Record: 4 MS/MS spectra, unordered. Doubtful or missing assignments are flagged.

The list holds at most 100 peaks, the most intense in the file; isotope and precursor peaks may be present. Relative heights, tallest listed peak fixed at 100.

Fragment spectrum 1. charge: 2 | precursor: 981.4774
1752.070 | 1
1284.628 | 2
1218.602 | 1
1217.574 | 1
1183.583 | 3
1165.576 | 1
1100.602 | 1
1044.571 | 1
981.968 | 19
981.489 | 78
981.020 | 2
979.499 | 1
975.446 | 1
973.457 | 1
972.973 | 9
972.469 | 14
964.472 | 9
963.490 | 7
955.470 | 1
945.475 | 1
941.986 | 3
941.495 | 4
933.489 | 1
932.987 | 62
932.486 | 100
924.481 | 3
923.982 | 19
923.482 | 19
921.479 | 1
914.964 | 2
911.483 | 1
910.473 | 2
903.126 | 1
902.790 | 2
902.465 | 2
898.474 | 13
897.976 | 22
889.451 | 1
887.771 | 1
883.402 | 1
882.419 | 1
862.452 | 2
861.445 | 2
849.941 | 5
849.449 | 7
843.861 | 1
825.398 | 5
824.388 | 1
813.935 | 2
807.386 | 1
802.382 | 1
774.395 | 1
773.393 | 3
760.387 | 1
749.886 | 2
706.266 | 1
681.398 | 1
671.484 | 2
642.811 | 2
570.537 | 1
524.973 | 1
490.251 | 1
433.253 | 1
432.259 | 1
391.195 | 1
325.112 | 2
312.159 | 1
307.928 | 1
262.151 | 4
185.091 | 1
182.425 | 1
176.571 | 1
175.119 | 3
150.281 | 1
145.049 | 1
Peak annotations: none
Top candidate: no confident match

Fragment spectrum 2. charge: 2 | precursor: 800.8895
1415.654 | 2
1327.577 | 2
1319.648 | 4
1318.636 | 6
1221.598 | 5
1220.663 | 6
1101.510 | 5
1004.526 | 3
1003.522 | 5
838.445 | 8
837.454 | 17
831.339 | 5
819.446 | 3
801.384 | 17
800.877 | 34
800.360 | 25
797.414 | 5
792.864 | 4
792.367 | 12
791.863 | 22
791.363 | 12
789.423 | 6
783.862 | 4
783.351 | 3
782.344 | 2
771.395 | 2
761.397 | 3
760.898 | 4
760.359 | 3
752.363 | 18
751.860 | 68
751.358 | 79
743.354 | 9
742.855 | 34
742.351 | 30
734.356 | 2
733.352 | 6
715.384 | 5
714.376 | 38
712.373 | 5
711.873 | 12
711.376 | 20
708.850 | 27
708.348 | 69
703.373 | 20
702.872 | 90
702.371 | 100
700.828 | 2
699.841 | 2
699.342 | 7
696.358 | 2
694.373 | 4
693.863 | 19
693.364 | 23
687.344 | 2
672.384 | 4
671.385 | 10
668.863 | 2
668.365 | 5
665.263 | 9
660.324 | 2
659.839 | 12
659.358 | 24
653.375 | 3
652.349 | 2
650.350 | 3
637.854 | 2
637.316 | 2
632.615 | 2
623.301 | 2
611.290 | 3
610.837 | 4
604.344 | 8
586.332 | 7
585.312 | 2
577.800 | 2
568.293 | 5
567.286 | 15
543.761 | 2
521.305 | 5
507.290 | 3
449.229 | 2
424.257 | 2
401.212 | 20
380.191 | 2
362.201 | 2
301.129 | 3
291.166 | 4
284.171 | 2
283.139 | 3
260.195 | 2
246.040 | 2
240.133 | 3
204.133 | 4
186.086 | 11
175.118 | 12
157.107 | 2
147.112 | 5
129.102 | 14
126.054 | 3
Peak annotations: {"147.112": "y1 +K", "204.133": "y2 +G", "291.166": "y3 +S", "362.201": "y4 +A", "449.229": "y5 +S", "714.376": "y8 +PPA", "1221.598": "y12", "611.290": "y12²⁺", "1318.636": "y13 +P", "708.348": "y14²⁺ +P", "186.086": "b2 +AN", "283.139": "b3 +P", "380.191": "b4 +P", "129.102": "y1-H2O", "696.358": "y8-H2O", "797.414": "y9-H3PO4", "1220.663": "y13-H3PO4", "610.837": "y13-H3PO4²⁺", "659.358": "y14-H3PO4²⁺", "789.423": "b8-H3PO4", "800.877": "p²⁺", "424.257": "internal-PPTK", "521.305": "internal-PPPTK", "708.850": "y14²⁺ 13C", "715.384": "y8 13C", "801.384": "p²⁺ 13C", "1319.648": "y13 13C"}
Top candidate: ANPPPTKT[Phospho]PPASASGK (fairly high)
PTMs: phosphorylation on T8; Calculated monoisotopic mass: 1599.7658 Da; Intensity explained: 27%; Backbone bonds with an ion: 9 of 15; Protein: Treacle protein (Tcof1, O08784)

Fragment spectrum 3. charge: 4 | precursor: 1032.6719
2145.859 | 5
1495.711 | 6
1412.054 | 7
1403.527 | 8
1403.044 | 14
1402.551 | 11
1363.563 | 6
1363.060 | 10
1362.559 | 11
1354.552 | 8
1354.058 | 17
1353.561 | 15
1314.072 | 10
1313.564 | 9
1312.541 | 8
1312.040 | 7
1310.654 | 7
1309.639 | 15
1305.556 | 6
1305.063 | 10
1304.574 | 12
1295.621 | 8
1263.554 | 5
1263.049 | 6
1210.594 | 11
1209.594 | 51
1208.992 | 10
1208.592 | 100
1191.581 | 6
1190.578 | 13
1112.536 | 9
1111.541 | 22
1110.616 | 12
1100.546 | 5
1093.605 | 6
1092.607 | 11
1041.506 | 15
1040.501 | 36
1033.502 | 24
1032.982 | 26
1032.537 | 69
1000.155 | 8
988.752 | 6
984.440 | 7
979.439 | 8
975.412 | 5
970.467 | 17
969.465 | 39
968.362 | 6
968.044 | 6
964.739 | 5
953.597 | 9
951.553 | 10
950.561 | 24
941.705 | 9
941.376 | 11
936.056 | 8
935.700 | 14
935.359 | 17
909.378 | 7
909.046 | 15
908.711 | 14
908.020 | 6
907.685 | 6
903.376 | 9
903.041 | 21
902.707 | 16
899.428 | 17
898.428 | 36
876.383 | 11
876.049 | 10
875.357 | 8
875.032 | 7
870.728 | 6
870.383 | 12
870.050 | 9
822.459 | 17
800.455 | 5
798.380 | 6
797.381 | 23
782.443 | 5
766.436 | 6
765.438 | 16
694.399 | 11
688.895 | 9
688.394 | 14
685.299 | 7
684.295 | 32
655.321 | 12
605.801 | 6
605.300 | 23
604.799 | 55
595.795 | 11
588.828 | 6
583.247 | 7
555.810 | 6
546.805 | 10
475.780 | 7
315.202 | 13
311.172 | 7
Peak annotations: {"315.202": "y3 +PAK", "583.247": "y5 +TS[Phospho]", "684.295": "y6 +T", "797.381": "y7 +L", "898.428": "y8 +T", "969.465": "y9 +A", "1040.501": "y10 +A", "1111.541": "y11 +A", "1208.592": "y12 +P", "604.799": "y12²⁺", "1309.639": "y13 +T", "655.321": "y13²⁺", "1495.711": "y15 +GE", "694.399": "b7", "765.438": "b8 +A", "822.459": "b9 +G", "950.561": "b10 +K", "475.780": "b10²⁺", "588.828": "b12²⁺ +PE", "688.394": "b14²⁺ +AK", "984.440": "b18²⁺", "800.455": "y8-H3PO4", "1110.616": "y12-H3PO4", "1190.578": "y12-H2O", "555.810": "y12-H3PO4²⁺", "595.795": "y12-H2O²⁺", "311.172": "internal-PAAA", "605.300": "y12²⁺ 13C", "605.801": "y12²⁺ 13C2", "685.299": "y6 13C", "688.895": "b14²⁺ 13C", "766.436": "b8 13C", "798.380": "y7 13C", "899.428": "y8 13C", "951.553": "b10 13C", "970.467": "y9 13C", "1041.506": "y10 13C", "1112.536": "y11 13C", "1191.581": "y12-H2O 13C", "1209.594": "y12 13C", "1210.594": "y12 13C2", "1310.654": "y13 13C"}
Top candidate: ARPVAAQAGKPEAKS[Phospho]S[Phospho]EES[Phospho]ESDS[Phospho]GETPAAATLTTS[Phospho]PAK (low) or ARPVAAQAGKPEAKS[Phospho]S[Phospho]EES[Phospho]ES[Phospho]DSGETPAAATLTTS[Phospho]PAK (very low) or ARPVAAQAGKPEAKS[Phospho]S[Phospho]EESES[Phospho]DS[Phospho]GETPAAATLTTS[Phospho]PAK (very low)
Protein: Treacle protein (Tcof1, O08784)

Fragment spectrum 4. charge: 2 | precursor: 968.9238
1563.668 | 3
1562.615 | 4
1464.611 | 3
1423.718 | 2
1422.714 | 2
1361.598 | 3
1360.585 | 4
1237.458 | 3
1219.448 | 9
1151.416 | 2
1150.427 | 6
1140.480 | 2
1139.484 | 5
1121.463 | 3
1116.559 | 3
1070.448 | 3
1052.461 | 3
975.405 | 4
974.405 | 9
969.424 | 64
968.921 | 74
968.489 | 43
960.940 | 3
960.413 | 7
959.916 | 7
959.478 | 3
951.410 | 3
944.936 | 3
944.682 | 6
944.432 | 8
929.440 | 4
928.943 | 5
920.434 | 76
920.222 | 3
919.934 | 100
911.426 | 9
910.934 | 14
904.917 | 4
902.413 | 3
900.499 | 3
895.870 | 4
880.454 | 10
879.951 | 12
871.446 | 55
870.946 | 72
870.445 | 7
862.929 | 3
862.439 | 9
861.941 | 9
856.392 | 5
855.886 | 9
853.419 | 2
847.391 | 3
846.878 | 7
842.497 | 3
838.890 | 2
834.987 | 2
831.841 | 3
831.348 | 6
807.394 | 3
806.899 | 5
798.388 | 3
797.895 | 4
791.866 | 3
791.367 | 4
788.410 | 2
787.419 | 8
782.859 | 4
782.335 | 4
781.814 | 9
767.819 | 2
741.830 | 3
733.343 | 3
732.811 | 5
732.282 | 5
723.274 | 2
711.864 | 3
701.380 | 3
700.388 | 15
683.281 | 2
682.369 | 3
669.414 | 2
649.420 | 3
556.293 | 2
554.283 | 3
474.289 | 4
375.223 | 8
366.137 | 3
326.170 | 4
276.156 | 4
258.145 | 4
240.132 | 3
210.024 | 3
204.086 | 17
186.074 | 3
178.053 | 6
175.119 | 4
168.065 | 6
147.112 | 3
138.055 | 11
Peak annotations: {"147.112": "y1 +K", "276.156": "y2 +E", "375.223": "y3 +V", "474.289": "y4 +V", "700.388": "y6 +PE", "787.419": "y7 +S", "900.499": "y8 +L", "1116.559": "y10 +SE", "1150.427": "b9", "1237.458": "b10 +S", "732.282": "b12²⁺ +PE", "1562.615": "b13 +V", "781.814": "b13²⁺", "831.348": "b14²⁺ +V", "895.870": "b15²⁺ +E", "258.145": "y2-H2O", "682.369": "y6-H2O", "556.293": "b5-H3PO4", "1052.461": "b9-H3PO4", "1139.484": "b10-H3PO4", "1219.448": "b10-H2O", "846.878": "b15-H3PO4²⁺", "919.934": "p-H3PO4²⁺", "959.916": "p-H2O²⁺", "968.921": "p²⁺", "326.170": "internal-PEV", "554.283": "internal-PEVVE", "701.380": "y6 13C", "788.410": "y7 13C", "831.841": "b14²⁺ 13C", "847.391": "b15-H3PO4²⁺ 13C", "920.434": "p-H3PO4²⁺ 13C", "960.413": "p-H2O²⁺ 13C", "969.424": "p²⁺ 13C", "1140.480": "b10-H3PO4 13C", "1151.416": "b9 13C"}
Top candidate: SSRRS[Phospho]S[Phospho]SELSPEVVEK (low) or SSRRS[Phospho]SS[Phospho]ELSPEVVEK (very low) or SS[Phospho]RRSS[Phospho]SELSPEVVEK (very low)

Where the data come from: The sample material stems from Mus musculus. Tandem mass spectra were obtained on Q Exactive Plus.